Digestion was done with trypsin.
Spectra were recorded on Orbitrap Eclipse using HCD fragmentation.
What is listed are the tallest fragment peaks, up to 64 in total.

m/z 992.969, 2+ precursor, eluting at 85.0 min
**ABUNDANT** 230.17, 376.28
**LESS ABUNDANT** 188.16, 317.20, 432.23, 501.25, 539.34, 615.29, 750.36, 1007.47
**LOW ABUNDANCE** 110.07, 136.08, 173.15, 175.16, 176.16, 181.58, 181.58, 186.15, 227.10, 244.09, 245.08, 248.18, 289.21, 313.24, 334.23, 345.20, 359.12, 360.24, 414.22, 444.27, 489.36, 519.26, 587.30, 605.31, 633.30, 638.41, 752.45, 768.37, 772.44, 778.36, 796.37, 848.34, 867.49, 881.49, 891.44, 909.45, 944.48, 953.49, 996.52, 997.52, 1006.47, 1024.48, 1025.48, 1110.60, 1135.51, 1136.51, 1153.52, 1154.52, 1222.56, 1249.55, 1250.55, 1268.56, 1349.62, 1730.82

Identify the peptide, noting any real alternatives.
* (+229.16)-SDS(+79.97)NYIDENVYK(+229.16), 99%

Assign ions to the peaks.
[(136.08, "Y immonium"), (230.17, "tag ion"), (289.21, "a1"), (317.20, "b1"), (359.12, "internal-DEN"), (376.28, "y1"), (414.22, "b2-18"), (432.23, "b2"), (501.25, "b3-98"), (539.34, "y2"), (615.29, "b4-98"), (638.41, "y3"), (752.45, "y4"), (778.36, "b5-98"), (881.49, "y5"), (891.44, "b6-98"), (996.52, "y6"), (1006.47, "b7-98"), (1007.47, "b7-98 iso1"), (1135.51, "b8-98"), (1136.51, "b8-98 iso1"), (1249.55, "b9-98")]

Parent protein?
Transportin (PF3D7_0627700, C6KTB3), residues 324 to 335.

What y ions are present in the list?
y1, y2, y3, y4, y5 and y6.

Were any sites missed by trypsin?
No missed sites.

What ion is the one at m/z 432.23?
m/z: 432.23 | Ion: b2 | Description: the first 2 residues (SD), charge 1+